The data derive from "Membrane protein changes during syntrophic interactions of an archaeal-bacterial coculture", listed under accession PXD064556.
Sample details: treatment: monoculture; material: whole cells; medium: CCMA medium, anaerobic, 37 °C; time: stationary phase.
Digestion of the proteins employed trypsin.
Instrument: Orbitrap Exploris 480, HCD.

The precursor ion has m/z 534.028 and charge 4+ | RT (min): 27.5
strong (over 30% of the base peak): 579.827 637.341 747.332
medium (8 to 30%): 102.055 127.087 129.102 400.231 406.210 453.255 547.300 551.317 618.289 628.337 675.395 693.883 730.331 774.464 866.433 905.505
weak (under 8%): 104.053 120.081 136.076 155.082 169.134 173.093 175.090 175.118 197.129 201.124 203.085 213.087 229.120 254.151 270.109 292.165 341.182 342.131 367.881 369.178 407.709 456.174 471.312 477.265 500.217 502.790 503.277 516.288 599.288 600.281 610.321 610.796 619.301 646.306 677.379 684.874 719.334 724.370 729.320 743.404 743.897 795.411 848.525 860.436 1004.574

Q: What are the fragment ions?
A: y1 +R (175.118); y4 +PGA (400.231); y5 +F (547.300); y6 +K (675.395); y7 +V (774.464); y8 +M (905.505); y8++ (453.255); y9 +V (1004.574); y9++ (502.790); y10++ +P (551.317); y10+++ (367.881); y11++ +G (579.827); y12++ +D (637.341); y13++ +I (693.883); b2 +KY (292.165); b4 +GG (406.210); b6 +PD (618.289); b7 +E (747.332); y12-H2O++ (628.337); y13-H2O++ (684.874); b6-H2O (600.281); b7-H2O (729.320); a7 (719.334); internal-GP-CO (127.087); internal-GP (155.082); internal-PV-CO (169.134); internal-PV (197.129); internal-ID-CO (201.124); internal-PD (213.087); internal-ID (229.120); internal-GPV (254.151); internal-GPD (270.109); internal-PDE (342.131); internal-DGPV (369.178); Imm-E (102.055); Imm-M (104.053); Imm-F (120.081); Imm-Y (136.076)

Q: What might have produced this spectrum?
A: KYGGPDEIDGPVMVKFPGAR (99%)

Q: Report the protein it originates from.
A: 5-formaminoimidazole-4-carboxamide-1-(beta)-D-ribofuranosyl 5'-monophosphate synthetase (purP, Q6LXH8, Methanococcus maripaludis), residues 142 to 161.

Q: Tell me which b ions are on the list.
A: b2, b4, b6 and b7.

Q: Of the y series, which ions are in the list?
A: y1, y4, y5, y6, y7, y8, y9, y10, y11, y12 and y13.